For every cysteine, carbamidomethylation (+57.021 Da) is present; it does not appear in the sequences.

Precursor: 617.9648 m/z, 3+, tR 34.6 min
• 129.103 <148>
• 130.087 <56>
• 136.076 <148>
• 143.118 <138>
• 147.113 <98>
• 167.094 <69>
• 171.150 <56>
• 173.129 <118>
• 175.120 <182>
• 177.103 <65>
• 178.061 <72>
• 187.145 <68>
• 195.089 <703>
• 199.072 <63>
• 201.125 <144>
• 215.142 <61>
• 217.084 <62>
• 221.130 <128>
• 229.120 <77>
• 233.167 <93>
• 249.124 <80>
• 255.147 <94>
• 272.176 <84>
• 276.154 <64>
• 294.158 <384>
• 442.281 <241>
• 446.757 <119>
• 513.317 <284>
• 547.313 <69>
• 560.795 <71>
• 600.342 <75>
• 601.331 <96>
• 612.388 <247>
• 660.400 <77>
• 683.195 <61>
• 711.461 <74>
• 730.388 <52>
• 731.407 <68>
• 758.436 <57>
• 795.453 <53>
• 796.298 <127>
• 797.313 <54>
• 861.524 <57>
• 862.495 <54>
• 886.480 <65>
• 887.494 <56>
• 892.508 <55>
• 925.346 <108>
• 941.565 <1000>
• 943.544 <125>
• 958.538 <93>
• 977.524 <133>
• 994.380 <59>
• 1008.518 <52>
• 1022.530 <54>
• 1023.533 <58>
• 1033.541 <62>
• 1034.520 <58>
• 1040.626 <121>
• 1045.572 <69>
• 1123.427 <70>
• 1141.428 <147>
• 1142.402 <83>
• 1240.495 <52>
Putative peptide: (+27.99)-GQDHCGIESEVVAGIPR
Conf.: tentative
Close rivals: -
Peaks accounted for: [(175.120, "y1 +R"), (272.176, "y2 +P"), (442.281, "y4 +GI"), (513.317, "y5 +A"), (612.388, "y6 +V"), (711.461, "y7 +V"), (796.298, "b7"), (925.346, "b8 +E"), (1141.428, "b10 +SE"), (1240.495, "b11 +V"), (255.147, "y2-NH3"), (994.380, "b9-H2O"), (1123.427, "b10-H2O")]

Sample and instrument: The analysed material came from Homo sapiens. Sample details: material: kidney biopsy, formalin-fixed paraffin-embedded; clinical group: focal segmental glomerulosclerosis (children). The proteins had been digested by trypsin. Acquired on Q Exactive HF with HCD.